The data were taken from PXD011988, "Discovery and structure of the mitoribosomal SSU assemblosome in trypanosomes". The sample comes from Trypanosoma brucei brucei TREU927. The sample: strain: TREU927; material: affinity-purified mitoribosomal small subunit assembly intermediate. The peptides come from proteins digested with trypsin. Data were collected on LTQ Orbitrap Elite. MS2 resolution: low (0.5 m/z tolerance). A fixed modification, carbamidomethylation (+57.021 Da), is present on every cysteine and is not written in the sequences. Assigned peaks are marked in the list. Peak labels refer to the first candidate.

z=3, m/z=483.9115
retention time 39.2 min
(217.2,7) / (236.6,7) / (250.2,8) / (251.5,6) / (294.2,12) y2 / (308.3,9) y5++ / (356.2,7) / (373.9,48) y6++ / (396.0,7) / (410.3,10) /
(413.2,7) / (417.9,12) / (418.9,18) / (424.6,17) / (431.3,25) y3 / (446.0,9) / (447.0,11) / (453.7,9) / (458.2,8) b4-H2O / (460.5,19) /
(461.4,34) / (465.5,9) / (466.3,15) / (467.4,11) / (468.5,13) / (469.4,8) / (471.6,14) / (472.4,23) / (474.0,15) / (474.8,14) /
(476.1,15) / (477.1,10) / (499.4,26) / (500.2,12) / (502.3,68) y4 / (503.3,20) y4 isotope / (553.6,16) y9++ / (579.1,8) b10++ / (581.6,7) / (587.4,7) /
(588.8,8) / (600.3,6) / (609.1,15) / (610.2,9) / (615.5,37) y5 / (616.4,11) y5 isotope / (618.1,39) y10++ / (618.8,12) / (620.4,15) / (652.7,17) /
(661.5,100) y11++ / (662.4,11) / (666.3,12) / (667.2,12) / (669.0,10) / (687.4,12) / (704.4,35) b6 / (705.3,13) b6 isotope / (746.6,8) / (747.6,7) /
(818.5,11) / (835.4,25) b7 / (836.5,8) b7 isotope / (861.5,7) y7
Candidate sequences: {"KSEMLDMIAHFK": "near certain"}
Mods: none; Calculated monoisotopic mass: 1448.7156 Da; Matched intensity: 47%; Bond coverage: 9 of 11; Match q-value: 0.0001; Precursor neutral mass: 1448.713 Da; Residues whose order the peaks leave open: M4-L5, F11-K12